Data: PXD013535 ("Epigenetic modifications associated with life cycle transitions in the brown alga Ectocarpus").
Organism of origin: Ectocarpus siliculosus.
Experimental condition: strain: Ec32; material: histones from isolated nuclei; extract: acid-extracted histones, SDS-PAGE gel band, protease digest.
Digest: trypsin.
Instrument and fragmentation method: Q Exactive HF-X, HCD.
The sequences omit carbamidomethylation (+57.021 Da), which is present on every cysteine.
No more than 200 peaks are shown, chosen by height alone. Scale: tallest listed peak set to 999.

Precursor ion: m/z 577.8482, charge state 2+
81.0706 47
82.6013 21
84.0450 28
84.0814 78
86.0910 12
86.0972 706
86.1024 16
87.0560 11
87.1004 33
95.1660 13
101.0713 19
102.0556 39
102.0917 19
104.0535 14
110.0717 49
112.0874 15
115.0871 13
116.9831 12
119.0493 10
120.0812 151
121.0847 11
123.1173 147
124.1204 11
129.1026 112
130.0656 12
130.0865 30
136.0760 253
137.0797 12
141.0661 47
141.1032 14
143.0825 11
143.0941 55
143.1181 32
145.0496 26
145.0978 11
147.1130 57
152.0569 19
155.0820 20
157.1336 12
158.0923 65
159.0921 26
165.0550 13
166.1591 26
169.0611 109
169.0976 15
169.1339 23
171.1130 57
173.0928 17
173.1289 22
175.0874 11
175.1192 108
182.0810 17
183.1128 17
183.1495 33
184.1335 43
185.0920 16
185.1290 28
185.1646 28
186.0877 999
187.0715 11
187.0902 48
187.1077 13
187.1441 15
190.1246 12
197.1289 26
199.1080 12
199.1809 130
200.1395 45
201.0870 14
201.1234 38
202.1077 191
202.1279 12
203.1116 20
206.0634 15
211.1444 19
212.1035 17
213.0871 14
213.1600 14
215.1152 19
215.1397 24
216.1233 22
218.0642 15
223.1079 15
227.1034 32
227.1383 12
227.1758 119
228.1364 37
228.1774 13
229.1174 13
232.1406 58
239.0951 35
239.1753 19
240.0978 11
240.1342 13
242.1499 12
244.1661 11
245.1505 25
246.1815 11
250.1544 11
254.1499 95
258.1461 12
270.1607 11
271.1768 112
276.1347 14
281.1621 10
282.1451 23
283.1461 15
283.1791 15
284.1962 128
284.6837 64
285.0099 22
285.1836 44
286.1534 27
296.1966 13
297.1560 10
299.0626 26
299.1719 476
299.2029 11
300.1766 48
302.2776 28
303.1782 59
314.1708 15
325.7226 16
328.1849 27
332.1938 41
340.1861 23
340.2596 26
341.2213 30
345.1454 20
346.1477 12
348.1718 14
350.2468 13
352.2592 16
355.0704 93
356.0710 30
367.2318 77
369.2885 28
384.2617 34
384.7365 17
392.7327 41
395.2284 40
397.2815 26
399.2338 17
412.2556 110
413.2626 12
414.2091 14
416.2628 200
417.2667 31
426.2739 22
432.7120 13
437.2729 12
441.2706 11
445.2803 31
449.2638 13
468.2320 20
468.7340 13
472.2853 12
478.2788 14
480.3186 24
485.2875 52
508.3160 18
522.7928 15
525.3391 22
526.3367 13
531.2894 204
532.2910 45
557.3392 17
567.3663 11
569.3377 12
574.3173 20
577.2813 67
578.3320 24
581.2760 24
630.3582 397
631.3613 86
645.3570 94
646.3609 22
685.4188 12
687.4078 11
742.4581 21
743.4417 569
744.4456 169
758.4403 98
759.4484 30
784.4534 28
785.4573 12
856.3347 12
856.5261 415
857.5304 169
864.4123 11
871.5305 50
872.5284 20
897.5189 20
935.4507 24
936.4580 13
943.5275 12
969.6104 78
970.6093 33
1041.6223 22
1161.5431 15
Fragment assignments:
175.1192: y1
232.1406: y2
303.1782: y3
416.2628: y4
531.2894: y5
630.3582: y6
743.4417: y7
856.5261: y8
969.6104: y9
186.0877: b2
299.1719: b3
412.2556: b4
525.3391: b5
215.1152: y2-NH3
286.1534: y3-NH3
399.2338: y4-NH3
169.0611: b2-NH3
281.1621: b3-H2O
282.1451: b3-NH3
395.2284: b4-NH3
508.3160: b5-NH3
158.0923: a2
271.1768: a3
384.2617: a4
569.3377: p-NH3 2+
157.1336: LA-CO internal
185.1290: LA internal
185.1646: LV-CO internal
199.1809: IL-CO internal
200.1395: NI-CO internal
201.1234: DL-CO internal
213.1600: LV internal
227.1758: IL internal
228.1364: NI internal
229.1174: DL internal
242.1499: LAG internal
328.1849: LVD internal
340.2596: ILL internal
341.2213: NIL internal
441.2706: LLVD internal
86.0972: imm(L/I)
87.0560: imm(N)
112.0874: imm(R-NH3)
87.1004: imm(L/I) isotope
187.0902: b2 isotope
202.1279: DL-CO internal isotope
228.1774: IL internal isotope
300.1766: b3 isotope
413.2626: b4 isotope
417.2667: y4 isotope
532.2910: y5 isotope
631.3613: y6 isotope
744.4456: y7 isotope
857.5304: y8 isotope
970.6093: y9 isotope
Peptide call: ANILLVDLAGR [0.99]
Modifications: none
Error: -0.1 ppm
Matched intensity: 59%
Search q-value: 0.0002
Source protein: C2 domain-containing protein (Esi_0145_0010, D8LF87)
Position in protein: 316-326
Neutral mass: 1153.682 Da
Order not shown by the fragments: A1-N2